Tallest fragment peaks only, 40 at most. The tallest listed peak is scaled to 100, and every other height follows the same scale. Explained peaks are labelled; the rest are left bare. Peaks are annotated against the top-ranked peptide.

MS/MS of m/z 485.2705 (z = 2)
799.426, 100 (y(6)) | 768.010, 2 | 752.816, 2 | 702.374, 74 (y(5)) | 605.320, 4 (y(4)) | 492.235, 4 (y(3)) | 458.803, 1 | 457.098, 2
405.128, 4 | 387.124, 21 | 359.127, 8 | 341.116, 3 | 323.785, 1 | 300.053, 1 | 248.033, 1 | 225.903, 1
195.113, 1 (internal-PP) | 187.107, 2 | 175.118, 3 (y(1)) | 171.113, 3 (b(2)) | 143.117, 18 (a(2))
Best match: GLPPLWMR (99%)
Modified residues: none
Explained intensity: 81%
Cleavages seen: 5 of 7
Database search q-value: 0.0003
Order not shown by the fragments: G1-L2, W6-M7

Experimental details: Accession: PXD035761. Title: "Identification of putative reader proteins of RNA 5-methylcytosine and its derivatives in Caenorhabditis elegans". The sample was obtained from Caenorhabditis elegans. The sample: material: whole worm lysate, RNA bait pulldown; time: gravid adult; medium: NGM plates with E. coli HB101. Digested with trypsin. MS used: Q Exactive. The software merged each recognised isotope cluster into one peak at charge 1.